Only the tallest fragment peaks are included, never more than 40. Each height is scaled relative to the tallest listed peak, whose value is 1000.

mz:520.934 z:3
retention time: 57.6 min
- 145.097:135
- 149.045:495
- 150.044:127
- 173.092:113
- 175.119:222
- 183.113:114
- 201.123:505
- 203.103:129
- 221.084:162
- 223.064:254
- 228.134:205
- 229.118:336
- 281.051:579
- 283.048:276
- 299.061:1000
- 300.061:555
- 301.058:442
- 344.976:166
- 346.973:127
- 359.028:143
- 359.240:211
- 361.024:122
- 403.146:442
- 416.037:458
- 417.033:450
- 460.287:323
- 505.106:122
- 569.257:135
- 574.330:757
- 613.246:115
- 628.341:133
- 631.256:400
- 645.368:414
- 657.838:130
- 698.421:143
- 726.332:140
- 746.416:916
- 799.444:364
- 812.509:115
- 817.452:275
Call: VETEGDIATANTLAR
Conf.: 0.99
Alternative assignments: none
Modifications: none
Chemical formula: C64H109N19O26
Monoisotopic mass: 1559.7791 Da
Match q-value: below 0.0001
Source protein: ribose-phosphate diphosphokinase (CHLRE_09g394550v5, A0A2K3DD97)
Protein positions: 133-147
Species: Chlamydomonas reinhardtii
Precursor neutral mass: 1559.780 Da
Residues whose order the peaks leave open: V1-E2, T3-D6, L13-A14
Assignments: 145.097 [AT-CO internal] | 173.092 [AT internal] | 175.119 [y1] | 201.123 [a2] | 229.118 [b2] | 359.240 [y3] | 403.146 [TEGD internal] | 460.287 [y4] | 574.330 [y5] | 613.246 [b6-H2O] | 628.341 [y6-NH3] | 631.256 [b6] | 645.368 [y6] | 657.838 [y13-H2O++] | 726.332 [b7-H2O] | 746.416 [y7] | 799.444 [y8-H2O] | 817.452 [y8]

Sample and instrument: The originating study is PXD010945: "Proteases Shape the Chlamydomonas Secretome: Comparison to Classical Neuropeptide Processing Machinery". Organism of origin: Chlamydomonas reinhardtii. Conditions of this sample: material: soluble secretome of mating gametes; extract: SDS-PAGE gel slice, tryptic digest. Protease: trypsin. Spectra from Orbitrap Fusion.